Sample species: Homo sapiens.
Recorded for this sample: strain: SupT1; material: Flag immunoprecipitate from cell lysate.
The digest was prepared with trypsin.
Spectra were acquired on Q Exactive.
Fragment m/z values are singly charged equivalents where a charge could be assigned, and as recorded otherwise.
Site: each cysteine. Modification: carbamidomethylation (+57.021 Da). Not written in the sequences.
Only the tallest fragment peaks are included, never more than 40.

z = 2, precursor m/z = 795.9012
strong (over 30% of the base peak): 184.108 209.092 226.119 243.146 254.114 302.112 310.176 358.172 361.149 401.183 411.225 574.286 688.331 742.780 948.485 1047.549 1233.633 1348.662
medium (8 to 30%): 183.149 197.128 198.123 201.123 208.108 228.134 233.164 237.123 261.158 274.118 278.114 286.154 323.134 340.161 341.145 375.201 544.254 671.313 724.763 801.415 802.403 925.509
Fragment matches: y2 +YK at 310.176 | y3 +T at 411.225 | y4 +Y at 574.286 | y5 +N at 688.331 | y6 +I at 801.415 | y7 +F at 948.485 | y8 +V at 1047.549 | y9 +W at 1233.633 | y10 +D at 1348.662 | b2 +NK at 243.146 | b3 +D at 358.172 | b4 +W at 544.254 | y5-NH3 at 671.313 | b2-NH3 at 226.119 | b3-H2O at 340.161 | b3-NH3 at 341.145 | internal IN at 228.134 | internal FI-CO at 233.164 | internal FI at 261.158 | internal DW-CO at 274.118 | internal NY at 278.114 | internal WV at 286.154 | internal DW at 302.112 | internal FIN at 375.201 | internal DWV at 401.183
Candidate sequences:
  NKDWVFINYTYK (99%)
Monoisotopic mass: 1589.7878 Da | Error: +0.0 ppm | Explained intensity: 71% | Bonds covered: 9 of 11 | Source protein: Serine/threonine-protein kinase 38 (STK38, Q15208) | Residues: 435-446 | Protein's organism: Homo sapiens | Observed mass: 1589.788 Da